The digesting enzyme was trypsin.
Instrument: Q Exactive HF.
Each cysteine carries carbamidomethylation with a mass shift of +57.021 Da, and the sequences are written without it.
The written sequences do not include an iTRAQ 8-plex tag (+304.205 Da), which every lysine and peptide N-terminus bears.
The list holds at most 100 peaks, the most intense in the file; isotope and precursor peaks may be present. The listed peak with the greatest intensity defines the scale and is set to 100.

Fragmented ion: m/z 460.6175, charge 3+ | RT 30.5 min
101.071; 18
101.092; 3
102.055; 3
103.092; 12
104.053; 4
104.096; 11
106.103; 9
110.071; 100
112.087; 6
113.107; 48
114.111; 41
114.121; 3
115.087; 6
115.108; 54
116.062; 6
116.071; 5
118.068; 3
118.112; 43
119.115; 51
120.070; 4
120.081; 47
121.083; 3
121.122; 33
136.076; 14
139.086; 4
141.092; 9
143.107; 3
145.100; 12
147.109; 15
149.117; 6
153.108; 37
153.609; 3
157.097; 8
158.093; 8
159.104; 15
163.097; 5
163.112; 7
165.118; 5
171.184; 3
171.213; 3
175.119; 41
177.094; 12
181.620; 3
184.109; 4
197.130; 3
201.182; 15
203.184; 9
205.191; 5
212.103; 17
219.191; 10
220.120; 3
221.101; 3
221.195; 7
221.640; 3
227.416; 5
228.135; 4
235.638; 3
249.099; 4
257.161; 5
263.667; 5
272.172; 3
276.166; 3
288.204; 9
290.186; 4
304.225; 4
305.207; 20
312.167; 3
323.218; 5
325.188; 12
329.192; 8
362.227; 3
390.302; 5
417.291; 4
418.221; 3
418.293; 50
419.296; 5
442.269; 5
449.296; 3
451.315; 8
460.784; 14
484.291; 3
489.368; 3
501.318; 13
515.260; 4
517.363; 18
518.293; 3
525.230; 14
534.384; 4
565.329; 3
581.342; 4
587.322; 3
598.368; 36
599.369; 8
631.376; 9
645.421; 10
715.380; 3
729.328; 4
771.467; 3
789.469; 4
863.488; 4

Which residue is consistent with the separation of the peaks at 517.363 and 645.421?
Observed 128.058, residue mass 128.059, matched to glutamine (Q).

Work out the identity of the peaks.
175.119 is y1 +R, 501.318 is y4 +NIV, 598.368 is y5 +P, 863.488 is y7 +QH, 418.293 is b1 +L, 517.363 is b2 +V, 645.421 is b3 +Q, 158.093 is y1-NH3, 257.161 is y2-NH3, 484.291 is y4-NH3, 581.342 is y5-NH3, 390.302 is a1, 489.368 is a2, 325.188 is int(PNI), 101.071 is Imm-Q, 110.071 is Imm-H, 112.087 is Imm-R-NH3, 113.107 is reporter ion, 114.111 is reporter ion, 114.121 is reporter ion, 115.108 is reporter ion, 118.112 is reporter ion, 119.115 is reporter ion, 121.122 is reporter ion, 419.296 is b1 isotope, 599.369 is y5 isotope

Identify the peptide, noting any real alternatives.
LVQHPNIVR [firm, 99%]

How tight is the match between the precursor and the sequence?
Compared with the calculated m/z (460.6190), the error amounts to -3.3 ppm.